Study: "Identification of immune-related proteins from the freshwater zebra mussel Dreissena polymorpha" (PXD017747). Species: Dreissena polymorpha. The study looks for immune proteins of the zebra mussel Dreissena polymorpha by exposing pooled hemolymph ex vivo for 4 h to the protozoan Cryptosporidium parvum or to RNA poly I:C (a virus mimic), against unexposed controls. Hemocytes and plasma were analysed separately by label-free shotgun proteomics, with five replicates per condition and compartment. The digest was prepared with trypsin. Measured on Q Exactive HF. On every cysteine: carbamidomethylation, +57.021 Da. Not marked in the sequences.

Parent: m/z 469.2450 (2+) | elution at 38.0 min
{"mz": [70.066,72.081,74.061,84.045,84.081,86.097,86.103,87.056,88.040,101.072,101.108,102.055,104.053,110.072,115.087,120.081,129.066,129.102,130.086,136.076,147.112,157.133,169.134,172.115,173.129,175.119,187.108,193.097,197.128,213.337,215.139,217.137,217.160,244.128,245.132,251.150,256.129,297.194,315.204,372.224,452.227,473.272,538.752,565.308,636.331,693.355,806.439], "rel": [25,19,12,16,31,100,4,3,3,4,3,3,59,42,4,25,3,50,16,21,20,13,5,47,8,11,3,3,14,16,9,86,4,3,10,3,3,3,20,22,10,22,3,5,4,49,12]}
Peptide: MLGYTGPAK [high, 99%]
Modifications: none; Monoisotopic mass: 936.4739 Da; Error: +1.7 ppm; Backbone bonds with an ion: 7 of 8; From protein: Uncharacterized protein (DPMN_025763, A0A9D4LS31); Observed mass: 936.475 Da; Order not fixed by the main ion series: P7-A8
Fragment assignments: {"70.066": "P immonium", "74.061": "T immonium", "84.081": "K-NH3 immonium", "86.097": "L/I immonium", "101.108": "K immonium", "104.053": "M immonium", "129.102": "y1-H2O", "130.086": "y1-NH3", "136.076": "Y immonium", "147.112": "y1", "217.137": "a2", "245.132": "b2", "256.129": "internal TGP", "297.194": "y3-H2O", "315.204": "y3", "372.224": "y4", "473.272": "y5", "636.331": "y6", "693.355": "y7", "806.439": "y8"}